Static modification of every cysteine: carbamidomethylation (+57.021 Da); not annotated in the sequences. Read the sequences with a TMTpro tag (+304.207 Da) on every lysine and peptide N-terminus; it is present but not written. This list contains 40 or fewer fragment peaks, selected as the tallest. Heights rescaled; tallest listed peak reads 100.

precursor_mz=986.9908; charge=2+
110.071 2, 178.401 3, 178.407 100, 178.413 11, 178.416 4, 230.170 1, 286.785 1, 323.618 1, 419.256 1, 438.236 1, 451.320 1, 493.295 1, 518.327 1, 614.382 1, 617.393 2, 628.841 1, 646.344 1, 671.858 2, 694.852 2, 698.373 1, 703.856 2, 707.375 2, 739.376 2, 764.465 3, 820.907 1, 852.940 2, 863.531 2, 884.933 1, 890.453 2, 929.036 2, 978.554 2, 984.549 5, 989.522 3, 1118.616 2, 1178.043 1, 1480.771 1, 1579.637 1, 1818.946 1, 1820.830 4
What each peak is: b1 419.256; b2 518.327; b3 617.393; b4 764.465; b5 863.531; b6 978.554; b10 2+ 703.856; b11 2+ 739.376; b12 2+ 820.907; b13 2+ 884.933; b8-CH4SO 1118.616; b10-H2O 2+ 694.852; imm H 110.071
Best match: NVVFVDM[Oxidation]GHSAYQVS (90%)
Formula: C81[13C]7H134N20[15N]2O27S | Calculated mass: 1971.9685 Da | Mass error: -0.7 ppm | Backbone bonds with an ion: 10 of 14 | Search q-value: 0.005 | Protein: Heat shock 70 kDa protein 4 (HSPA4, P34932) | Location: 197-211 | Observed mass: 1971.967 Da | Specificity: one end was not made by the enzyme | Order taken from the database: M7-S10, V14-S15

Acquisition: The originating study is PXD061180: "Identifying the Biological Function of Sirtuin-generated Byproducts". Sample species: Homo sapiens. HCT116 NP-40 lysates treated 30 min with 1 mM metabolite or water, heated 48-58 °C, soluble fraction pooled, SP3 trypsin/LysC digestion, TMTpro labelling, basic RP fractionation (12 fractions), nanoLC-MS/MS on Orbitrap Fusion Lumos, HCD MS2. Sample details: strain: HCT116; material: cell lysate; extract: soluble fraction after 48-58 °C heat gradient; multiplexed treatments: water control, O-acetyl-ADP-ribose, ADP-ribose, nicotinamide, NAD, AMP (1 mM each). The protease used was trypsin. The measurements used Orbitrap Fusion Lumos as the mass spectrometer and HCD for fragmentation.